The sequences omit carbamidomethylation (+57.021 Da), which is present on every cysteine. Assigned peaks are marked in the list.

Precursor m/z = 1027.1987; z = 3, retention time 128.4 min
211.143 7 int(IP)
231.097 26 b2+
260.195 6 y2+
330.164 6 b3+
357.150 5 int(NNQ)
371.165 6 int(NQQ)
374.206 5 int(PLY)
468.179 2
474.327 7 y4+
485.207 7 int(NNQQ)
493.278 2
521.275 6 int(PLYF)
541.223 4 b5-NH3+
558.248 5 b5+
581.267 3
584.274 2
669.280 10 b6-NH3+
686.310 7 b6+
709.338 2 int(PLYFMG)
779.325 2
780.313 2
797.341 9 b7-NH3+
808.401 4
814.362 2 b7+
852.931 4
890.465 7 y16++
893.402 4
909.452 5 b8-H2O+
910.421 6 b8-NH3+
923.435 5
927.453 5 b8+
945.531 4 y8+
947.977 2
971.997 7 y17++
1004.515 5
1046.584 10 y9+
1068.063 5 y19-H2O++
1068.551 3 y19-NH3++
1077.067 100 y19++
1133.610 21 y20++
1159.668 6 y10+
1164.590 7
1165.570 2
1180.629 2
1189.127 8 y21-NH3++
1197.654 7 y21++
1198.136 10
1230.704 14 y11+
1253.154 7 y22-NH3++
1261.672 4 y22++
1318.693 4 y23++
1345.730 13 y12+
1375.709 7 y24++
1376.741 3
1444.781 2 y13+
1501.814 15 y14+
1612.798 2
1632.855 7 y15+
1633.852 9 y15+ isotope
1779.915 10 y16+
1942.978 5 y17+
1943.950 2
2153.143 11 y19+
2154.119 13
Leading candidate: TEVNNQQIPLYFMGVDALTAERDTLLK (99%)
Modified residues: none | Monoisotopic mass: 3078.5696 Da | Error: +1.5 ppm | Explained intensity: 84% | Cleavages seen: 19 of 26 | Protein: Chain-length determining protein (PA0938, Q9I520) | Protein positions: 282-308 | Measured neutral mass: 3078.574 Da | Residues the ladder does not order: T1-E2, P9-L10, A20-D23, T24-L25, L26-K27

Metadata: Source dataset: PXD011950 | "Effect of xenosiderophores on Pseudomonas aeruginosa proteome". The sample originates from Pseudomonas aeruginosa PAO1. Cells lysed by sonication; protein precipitated with ammonium acetate in methanol, reduced, alkylated and digested with trypsin; nanoLC-MS/MS on an EASY-nLC 1000 with a Q Exactive Plus, label-free shotgun proteomics. Experimental condition: strain: PAO1; material: cell lysate; medium: iron-starvation medium. The proteins underwent trypsin digestion.